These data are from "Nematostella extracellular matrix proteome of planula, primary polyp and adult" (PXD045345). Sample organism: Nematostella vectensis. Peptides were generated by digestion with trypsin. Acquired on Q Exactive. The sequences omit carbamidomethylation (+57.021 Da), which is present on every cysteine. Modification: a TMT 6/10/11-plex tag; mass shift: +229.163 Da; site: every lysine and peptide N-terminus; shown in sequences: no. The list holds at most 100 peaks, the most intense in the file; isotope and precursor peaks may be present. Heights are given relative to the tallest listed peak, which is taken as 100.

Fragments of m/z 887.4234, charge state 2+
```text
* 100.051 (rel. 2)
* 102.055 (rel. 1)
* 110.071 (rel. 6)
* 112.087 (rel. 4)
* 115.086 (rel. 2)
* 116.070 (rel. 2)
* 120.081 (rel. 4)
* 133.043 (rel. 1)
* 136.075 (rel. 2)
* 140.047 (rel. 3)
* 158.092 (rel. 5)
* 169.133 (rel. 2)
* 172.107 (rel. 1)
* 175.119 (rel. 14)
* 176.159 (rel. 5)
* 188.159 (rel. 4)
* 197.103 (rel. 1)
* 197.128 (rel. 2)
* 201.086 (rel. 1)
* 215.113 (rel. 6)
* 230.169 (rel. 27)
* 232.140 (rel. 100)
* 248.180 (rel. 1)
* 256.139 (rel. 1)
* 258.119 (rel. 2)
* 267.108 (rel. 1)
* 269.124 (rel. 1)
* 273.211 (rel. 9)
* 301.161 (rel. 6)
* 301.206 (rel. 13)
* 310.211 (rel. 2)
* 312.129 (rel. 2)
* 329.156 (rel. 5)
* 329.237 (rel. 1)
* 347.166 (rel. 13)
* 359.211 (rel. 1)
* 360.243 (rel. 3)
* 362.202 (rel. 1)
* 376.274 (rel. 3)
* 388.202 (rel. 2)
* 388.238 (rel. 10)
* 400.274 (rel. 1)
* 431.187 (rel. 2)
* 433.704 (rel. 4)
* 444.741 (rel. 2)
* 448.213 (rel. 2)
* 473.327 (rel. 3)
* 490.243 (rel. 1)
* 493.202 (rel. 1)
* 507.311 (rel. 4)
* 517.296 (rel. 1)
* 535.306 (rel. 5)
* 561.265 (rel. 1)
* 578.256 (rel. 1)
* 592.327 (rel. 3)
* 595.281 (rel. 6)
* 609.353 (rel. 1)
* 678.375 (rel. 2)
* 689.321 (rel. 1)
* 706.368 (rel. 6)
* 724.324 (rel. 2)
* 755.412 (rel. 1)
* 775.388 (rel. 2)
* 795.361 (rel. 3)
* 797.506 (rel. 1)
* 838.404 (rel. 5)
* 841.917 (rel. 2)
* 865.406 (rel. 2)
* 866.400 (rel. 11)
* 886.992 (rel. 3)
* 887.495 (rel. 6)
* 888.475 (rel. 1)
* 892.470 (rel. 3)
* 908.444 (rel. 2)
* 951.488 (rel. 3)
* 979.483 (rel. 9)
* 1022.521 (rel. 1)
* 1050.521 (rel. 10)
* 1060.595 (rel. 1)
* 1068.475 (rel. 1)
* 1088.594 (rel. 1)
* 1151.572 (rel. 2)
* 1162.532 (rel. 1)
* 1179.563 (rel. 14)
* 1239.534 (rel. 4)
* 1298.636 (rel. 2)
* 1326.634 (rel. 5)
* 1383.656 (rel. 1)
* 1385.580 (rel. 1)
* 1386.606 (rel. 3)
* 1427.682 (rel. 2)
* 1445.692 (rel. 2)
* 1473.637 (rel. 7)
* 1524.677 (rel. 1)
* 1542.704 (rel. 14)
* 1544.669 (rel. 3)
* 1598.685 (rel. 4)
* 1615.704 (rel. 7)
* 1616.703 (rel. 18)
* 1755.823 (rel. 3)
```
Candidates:
- ASFGNCLAEFTN(+0.98)GR (99%)
PTMs: deamidation on N12; Monoisotopic mass: 1772.8355 Da; Backbone bonds with an ion: 13 of 13; Organism: Nematostella vectensis; Measured neutral mass: 1772.832 Da; Stretches of unproven order: none
Fragment matches:
y1+ +R 175.12
y2+ +G 232.14
y3+ +N(+0.98) 347.17
y4+ +T 448.21
y5+ +F 595.28
y6+ +E 724.32
y7+ +A 795.36
y8+ +L 908.44
y9+ +C 1068.48
y11+ +GN 1239.53
y12+ +F 1386.61
y13+ +S 1473.64
b1+ +A 301.21
b2+ +S 388.24
b3+ +F 535.31
b4+ +G 592.33
b5+ +N 706.37
b6+ +C 866.40
b7+ +L 979.48
b8+ +A 1050.52
b9+ +E 1179.56
b10+ +F 1326.63
b11+ +T 1427.68
b12+ +N(+0.98) 1542.70
y1-NH3+ 158.09
y2-NH3+ 215.11
y3-H2O+ 329.16
y4-NH3+ 431.19
y5-NH3+ 578.26
b3-H2O+ 517.30
b9-NH3+ 1162.53
a1+ 273.21
a2+ 360.24
a3+ 507.31
a5+ 678.38
a6+ 838.40
a7+ 951.49
a8+ 1022.52
a9+ 1151.57
a10+ 1298.64
int. AE 201.09
imm E 102.06
imm R-NH3 112.09
imm F 120.08
imm C(cam) 133.04
cleaved tag 230.17